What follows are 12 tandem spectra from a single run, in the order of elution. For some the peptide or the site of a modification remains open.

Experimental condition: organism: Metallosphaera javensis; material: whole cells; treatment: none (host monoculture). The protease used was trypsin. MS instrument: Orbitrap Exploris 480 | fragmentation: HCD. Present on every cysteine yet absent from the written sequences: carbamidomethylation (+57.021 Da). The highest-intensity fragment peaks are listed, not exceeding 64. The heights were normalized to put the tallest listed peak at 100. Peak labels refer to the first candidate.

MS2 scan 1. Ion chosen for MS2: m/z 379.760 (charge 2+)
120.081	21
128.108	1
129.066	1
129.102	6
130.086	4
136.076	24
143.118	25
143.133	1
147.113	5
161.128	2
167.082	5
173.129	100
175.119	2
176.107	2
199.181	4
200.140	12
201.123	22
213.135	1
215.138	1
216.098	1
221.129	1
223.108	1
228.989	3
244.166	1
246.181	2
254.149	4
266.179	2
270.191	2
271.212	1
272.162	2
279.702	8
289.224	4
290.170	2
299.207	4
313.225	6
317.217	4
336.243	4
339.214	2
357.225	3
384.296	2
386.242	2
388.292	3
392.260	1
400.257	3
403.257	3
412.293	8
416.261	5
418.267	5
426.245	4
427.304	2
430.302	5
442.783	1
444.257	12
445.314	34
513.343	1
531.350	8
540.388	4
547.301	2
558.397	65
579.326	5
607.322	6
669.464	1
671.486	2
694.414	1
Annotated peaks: none
Leading candidate: none found

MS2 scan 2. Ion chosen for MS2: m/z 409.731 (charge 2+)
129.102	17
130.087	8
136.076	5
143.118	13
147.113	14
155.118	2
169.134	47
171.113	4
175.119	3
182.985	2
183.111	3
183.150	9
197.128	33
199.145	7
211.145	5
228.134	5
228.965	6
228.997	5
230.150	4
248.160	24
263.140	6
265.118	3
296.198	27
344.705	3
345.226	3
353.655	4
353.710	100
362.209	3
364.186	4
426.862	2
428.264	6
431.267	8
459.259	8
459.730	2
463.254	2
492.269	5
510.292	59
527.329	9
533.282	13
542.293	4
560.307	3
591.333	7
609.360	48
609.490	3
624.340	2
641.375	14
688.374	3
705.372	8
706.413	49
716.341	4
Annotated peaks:
175.119 → y1
228.134 → b2
345.226 → y3
428.264 → y4-64
492.269 → y4
527.329 → y5-64
591.333 → y5
641.375 → y6-64
705.372 → y6
Leading candidate: INVM(+15.99)GLR [medium]

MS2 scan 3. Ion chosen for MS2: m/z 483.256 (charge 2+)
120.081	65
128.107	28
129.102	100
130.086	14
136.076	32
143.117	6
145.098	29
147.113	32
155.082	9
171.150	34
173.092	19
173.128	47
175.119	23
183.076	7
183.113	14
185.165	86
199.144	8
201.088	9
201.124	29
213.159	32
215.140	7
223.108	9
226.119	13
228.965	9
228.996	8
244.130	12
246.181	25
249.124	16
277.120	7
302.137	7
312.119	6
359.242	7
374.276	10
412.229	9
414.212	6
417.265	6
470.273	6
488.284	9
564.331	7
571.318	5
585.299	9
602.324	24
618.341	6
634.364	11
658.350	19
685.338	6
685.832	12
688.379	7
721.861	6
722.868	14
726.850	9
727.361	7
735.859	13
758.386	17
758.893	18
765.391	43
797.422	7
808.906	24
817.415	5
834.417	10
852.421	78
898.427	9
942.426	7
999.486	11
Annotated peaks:
136.076 → imm Y
173.128 → a2
175.119 → y1
183.113 → b2-18
201.124 → b2
359.242 → y3
470.273 → y4-18
488.284 → y4
585.299 → y5-17
602.324 → y5
765.391 → y6
834.417 → y7-18
852.421 → y7
Leading candidate: ISYNEALR [high]

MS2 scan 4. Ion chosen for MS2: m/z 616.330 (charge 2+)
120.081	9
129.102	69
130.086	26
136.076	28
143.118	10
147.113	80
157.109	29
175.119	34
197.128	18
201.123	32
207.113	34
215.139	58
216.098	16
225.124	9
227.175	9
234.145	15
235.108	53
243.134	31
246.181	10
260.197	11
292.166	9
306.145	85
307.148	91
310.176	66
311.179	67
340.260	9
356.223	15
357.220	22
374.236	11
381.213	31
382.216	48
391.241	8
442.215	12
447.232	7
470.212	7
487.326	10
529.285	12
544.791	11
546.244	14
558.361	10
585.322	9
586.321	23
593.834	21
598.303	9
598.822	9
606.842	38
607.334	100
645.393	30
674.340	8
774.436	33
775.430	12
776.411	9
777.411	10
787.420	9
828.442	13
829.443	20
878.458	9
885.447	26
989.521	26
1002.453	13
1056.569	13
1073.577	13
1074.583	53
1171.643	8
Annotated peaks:
129.102 → y1-18
130.086 → y1-17
147.113 → y1
215.139 → a2
225.124 → b2-18
243.134 → b2
246.181 → y2
989.521 → y8
Leading candidate: LEIWLDSEVK [low]

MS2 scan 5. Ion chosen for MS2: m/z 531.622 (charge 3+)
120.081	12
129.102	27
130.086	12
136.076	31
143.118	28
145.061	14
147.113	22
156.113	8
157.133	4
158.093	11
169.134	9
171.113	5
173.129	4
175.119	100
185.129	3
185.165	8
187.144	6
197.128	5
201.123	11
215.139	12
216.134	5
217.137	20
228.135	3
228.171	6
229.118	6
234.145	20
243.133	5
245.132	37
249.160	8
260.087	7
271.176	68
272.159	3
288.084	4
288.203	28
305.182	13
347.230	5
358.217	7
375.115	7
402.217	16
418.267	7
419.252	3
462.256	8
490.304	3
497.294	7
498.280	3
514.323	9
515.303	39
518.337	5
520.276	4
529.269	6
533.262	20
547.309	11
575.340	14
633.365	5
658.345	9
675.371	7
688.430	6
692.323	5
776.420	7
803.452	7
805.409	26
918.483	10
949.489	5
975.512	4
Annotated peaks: none
Leading candidate: no reliable match

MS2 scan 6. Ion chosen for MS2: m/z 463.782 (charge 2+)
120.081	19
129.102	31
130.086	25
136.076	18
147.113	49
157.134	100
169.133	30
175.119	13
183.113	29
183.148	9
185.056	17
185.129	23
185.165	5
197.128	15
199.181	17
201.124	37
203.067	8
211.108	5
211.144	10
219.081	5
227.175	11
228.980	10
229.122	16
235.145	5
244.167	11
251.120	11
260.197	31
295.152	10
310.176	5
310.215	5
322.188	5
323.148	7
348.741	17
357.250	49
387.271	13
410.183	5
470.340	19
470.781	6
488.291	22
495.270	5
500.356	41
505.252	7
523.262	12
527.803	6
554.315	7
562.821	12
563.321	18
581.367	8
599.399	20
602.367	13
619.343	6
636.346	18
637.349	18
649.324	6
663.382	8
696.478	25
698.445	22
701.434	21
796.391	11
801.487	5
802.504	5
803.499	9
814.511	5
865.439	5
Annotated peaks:
129.102 → y1-18
130.086 → y1-17
147.113 → y1
201.124 → a2
211.108 → b2-18
260.197 → y2
310.176 → b3-18
357.250 → y3
581.367 → y5-18
698.445 → y6
Leading candidate: EVVELPLK [fairly high]

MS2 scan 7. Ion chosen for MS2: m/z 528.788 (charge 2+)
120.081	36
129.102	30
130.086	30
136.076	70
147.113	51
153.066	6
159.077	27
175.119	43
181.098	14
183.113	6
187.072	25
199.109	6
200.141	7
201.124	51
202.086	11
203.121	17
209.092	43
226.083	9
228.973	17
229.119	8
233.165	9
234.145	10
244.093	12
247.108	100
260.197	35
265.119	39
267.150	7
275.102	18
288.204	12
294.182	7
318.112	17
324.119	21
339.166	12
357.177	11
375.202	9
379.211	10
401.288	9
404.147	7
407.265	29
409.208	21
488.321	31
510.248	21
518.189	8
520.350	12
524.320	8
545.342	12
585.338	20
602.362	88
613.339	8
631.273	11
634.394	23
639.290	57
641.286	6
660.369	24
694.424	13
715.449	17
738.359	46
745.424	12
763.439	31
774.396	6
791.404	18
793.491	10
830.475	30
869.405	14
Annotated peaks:
175.119 → y1
199.109 → a2
209.092 → b2-18
288.204 → y2
324.119 → b3-18
401.288 → y3
488.321 → y4
585.338 → y5-17
602.362 → y5
715.449 → y6
830.475 → y7
Leading candidate: EPDINSLIR [high]

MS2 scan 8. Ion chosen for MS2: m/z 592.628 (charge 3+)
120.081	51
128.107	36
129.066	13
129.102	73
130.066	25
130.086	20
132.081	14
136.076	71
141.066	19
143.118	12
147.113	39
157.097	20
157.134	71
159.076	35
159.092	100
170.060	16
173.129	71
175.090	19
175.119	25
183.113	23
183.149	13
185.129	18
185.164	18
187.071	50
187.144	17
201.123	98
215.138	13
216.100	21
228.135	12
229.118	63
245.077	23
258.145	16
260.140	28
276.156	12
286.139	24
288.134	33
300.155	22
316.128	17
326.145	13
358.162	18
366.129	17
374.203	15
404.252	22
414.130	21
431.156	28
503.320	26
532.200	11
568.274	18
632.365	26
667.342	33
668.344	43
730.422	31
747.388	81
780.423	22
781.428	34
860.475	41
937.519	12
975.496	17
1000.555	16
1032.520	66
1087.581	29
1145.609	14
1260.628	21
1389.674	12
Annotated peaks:
129.102 → y1-18
130.066 → y2-17(2+)
130.086 → y1-17
147.113 → y1
159.092 → imm W
173.129 → a2
183.113 → b2-18
201.123 → b2
258.145 → y2-18
276.156 → y2
286.139 → int(DIG)
358.162 → int(EDI)
374.203 → y6(2+)
404.252 → y3
431.156 → int(WED)
503.320 → y4
632.365 → y5
747.388 → y6
860.475 → y7
975.496 → y8
1032.520 → y9
1145.609 → y10
1260.628 → y11
1389.674 → y12
Leading candidate: VTWEDIGDLDEVKEK [fairly high]

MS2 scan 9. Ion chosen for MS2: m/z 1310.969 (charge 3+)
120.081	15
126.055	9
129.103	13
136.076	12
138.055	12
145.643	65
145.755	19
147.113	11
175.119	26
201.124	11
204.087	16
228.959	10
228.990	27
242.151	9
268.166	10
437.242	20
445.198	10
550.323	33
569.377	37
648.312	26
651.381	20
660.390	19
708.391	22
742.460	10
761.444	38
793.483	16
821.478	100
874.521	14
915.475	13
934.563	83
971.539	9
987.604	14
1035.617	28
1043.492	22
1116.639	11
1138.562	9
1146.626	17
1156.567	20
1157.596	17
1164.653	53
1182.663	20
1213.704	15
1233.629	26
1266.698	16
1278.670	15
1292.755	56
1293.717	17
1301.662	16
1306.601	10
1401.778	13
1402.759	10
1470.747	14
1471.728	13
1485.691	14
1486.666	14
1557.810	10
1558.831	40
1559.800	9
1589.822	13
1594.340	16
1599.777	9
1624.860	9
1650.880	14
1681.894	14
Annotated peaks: none
Leading candidate: unassigned

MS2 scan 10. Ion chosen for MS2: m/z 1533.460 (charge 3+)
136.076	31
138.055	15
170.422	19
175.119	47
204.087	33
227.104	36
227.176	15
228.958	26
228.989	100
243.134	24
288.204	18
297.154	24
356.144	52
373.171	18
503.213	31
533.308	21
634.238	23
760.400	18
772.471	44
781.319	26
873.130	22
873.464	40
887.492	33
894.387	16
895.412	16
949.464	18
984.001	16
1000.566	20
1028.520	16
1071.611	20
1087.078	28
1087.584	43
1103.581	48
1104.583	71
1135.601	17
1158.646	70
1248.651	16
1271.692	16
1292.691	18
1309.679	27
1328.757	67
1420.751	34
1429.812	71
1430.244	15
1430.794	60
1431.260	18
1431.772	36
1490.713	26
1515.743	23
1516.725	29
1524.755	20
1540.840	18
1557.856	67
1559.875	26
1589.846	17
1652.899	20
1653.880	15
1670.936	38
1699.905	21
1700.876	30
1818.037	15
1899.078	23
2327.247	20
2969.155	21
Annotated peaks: none
Leading candidate: no reliable match

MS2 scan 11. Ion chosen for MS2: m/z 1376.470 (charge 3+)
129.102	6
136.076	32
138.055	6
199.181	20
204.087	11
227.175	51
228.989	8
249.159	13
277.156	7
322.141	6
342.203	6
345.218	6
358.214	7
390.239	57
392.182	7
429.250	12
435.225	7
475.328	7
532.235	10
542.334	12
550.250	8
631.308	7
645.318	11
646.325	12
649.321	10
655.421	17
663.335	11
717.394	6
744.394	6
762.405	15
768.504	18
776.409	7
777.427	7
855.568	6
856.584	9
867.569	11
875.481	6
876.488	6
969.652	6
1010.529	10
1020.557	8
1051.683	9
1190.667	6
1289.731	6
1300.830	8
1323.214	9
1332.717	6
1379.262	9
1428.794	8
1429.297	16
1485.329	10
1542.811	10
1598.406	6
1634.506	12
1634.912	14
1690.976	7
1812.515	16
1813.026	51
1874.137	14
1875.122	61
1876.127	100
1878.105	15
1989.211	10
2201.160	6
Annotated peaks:
129.102 → y1-18
136.076 → imm Y
199.181 → a2
227.175 → b2
358.214 → int(IPF)
390.239 → b3
429.250 → int(PFIA)
542.334 → int(PFIAL)
655.421 → int(PFIALL)
1323.214 → y25(2+)
1429.297 → y27(2+)
1690.976 → y32(2+)
1813.026 → y34(2+)
2201.160 → y21
Leading candidate: LIYIPFIALLLVIALFIGLSFRTSVSTSAQSAFTNLVK [low]

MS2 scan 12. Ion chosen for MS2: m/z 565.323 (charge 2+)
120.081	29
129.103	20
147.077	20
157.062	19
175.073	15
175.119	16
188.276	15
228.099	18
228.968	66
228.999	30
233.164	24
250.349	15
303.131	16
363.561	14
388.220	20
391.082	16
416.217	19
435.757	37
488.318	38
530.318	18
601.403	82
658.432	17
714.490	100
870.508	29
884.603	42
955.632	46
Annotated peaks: none
Leading candidate: unassigned